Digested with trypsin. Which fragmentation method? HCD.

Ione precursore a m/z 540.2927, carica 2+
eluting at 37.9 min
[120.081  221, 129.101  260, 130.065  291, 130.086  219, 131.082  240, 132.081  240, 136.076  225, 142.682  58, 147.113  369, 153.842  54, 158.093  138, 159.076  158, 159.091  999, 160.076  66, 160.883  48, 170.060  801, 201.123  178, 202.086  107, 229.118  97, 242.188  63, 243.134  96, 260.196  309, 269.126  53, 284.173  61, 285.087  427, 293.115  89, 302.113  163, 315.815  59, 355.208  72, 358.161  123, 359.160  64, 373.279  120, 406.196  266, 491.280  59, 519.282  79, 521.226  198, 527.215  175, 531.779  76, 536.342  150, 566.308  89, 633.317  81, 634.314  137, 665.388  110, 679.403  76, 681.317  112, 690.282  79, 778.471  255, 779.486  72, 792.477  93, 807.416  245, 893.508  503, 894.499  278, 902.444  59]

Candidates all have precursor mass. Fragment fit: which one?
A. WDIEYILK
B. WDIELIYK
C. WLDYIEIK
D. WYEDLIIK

Result: A, WDIEYILK. Matched b and y ions stand at 8 for A, 6 for B, 4 for C and 4 for D.

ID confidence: near certain
Peaks accounted for: 129.101 y1-H2O, 130.086 y1-NH3, 136.076 immonium Y, 147.113 y1, 159.091 immonium W, 242.188 y2-H2O, 260.196 y2, 302.113 b2, 358.161 internal-DIE, 373.279 y3, 406.196 internal-IEY, 519.282 internal-IEYI, 521.226 internal-DIEY, 531.779 precursor-NH3²⁺, 536.342 y4, 665.388 y5, 778.471 y6, 893.508 y7